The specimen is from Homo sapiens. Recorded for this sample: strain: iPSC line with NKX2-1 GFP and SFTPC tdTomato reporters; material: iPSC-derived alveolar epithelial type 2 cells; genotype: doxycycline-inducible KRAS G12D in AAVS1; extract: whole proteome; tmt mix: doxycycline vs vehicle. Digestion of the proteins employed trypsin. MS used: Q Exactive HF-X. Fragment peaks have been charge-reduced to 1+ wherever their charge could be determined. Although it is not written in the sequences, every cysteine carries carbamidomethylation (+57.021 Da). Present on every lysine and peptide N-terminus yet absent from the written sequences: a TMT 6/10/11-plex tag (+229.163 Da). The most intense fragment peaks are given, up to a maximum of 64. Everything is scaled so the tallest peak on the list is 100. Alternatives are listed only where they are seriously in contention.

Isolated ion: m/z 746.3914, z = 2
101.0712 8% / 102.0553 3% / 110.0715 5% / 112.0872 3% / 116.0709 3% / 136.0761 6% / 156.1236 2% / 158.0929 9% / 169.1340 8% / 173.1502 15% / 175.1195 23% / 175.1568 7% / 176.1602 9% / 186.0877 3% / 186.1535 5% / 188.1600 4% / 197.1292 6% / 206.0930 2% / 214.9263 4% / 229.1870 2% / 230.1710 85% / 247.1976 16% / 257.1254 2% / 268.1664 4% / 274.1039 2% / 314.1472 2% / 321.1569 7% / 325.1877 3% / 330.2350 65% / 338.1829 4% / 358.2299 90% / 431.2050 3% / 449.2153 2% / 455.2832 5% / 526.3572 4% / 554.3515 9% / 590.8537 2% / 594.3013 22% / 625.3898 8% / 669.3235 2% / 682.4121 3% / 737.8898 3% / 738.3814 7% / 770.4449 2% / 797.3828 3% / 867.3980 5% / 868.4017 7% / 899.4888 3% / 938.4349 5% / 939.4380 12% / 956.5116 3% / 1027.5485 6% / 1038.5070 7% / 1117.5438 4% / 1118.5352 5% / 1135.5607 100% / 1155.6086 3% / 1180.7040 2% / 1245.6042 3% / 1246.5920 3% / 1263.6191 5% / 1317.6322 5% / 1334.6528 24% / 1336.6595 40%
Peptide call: QPVAGSEGAQYR 0.99
Molecular formula: C61[13C]4H103N18[15N]O21; Precursor mass error: +0.1 ppm; Intensity explained: 52%; Bonds covered: 8 of 11; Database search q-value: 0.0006; Organism: Homo sapiens; Observed mass: 1490.768 Da
Ion assignments:
y1	175.1195
y2	338.1829
y5	594.3013
y8	867.3980
y9	938.4349
b1	358.2299
b2	455.2832
b3	554.3515
b4	625.3898
b5	682.4121
y1-NH3	158.0929
y2-NH3	321.1569
y3-NH3	449.2153
a1	330.2350
a3	526.3572
int. GAQ	257.1254
int. PVA	268.1664
int. GSE	274.1039
int. PVAG	325.1877
imm(Q)	101.0712
imm(E)	102.0553
imm(R-NH3)	112.0872
imm(Y)	136.0761
tag ion	230.1710